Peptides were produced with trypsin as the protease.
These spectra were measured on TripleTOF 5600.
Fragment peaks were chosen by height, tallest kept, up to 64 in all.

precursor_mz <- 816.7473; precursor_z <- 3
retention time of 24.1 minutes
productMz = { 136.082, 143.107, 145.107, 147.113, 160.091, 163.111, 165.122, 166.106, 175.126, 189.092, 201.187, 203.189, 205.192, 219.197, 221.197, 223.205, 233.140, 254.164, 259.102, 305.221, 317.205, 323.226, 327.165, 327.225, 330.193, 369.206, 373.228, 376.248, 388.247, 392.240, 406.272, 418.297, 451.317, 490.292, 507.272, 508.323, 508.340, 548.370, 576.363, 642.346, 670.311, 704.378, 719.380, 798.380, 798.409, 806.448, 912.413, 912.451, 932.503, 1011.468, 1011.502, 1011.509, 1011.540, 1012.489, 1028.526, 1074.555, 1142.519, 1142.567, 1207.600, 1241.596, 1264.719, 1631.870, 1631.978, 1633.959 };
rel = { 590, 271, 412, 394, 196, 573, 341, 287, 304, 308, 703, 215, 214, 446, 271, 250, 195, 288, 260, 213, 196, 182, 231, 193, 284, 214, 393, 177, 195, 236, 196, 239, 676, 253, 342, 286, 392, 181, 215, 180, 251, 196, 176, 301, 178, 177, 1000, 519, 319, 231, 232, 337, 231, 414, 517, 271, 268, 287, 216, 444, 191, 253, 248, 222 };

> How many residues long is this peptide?
The peptide is 16 residues long.

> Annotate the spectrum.
451.317 y1 | 912.451 b5 | 1241.596 b8 | 508.340 y2 | 507.272 b2 | 932.503 y6 | 798.380 b4 | 1142.567 b7 | 392.240 b1 | 1011.502 b6 | 642.346 a3 | 719.380 y10 2+

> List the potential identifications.
(+304.21)-SDYQNVMVFQSSSYGK(+304.21)
How sure: confident

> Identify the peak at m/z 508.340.
That's y2 at m/z 508.340, in other words the last 2 residues (GK), charge 1+.

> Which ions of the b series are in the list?
b1, b2, b4, b5, b6, b7 and b8.

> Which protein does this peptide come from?
spermidine synthase (Ahy_B03g062735, A0A444ZV98), residues 62 to 77.

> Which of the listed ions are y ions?
y1, y2, y6 and y10.